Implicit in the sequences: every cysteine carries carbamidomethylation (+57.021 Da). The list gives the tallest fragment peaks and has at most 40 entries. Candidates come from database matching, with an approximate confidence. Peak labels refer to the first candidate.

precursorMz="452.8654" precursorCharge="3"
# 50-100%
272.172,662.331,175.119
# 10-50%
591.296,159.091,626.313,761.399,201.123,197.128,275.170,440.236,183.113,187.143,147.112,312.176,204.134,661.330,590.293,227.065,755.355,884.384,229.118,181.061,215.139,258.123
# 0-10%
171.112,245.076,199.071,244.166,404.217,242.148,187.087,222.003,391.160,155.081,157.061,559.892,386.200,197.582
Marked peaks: 175.12 y1, 312.18 y2, 440.24 y3, 626.31 y4, 755.36 y5, 245.08 b2, 227.07 b2-H2O, 159.09 imm W
Leading candidate: EDEVEEWQHR (confident, 99%)
Mods: none
Elemental formula: C57H81N17O22
Calculated monoisotopic mass: 1355.5742 Da
Error: +0.1 ppm
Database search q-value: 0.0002
From protein: Ezrin (EZR, P15311)
Protein positions: 439-448
Measured neutral mass: 1355.574 Da
Order not fixed by the main ion series: E1-D2, E3-E5

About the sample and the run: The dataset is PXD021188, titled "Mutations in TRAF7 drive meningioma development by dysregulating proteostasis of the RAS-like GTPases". Species: Homo sapiens. Sample conditions: material: primary meningeal cells; extract: tryptic digest, total proteome. Protease used: trypsin. The mass spectrometer was Q Exactive HF.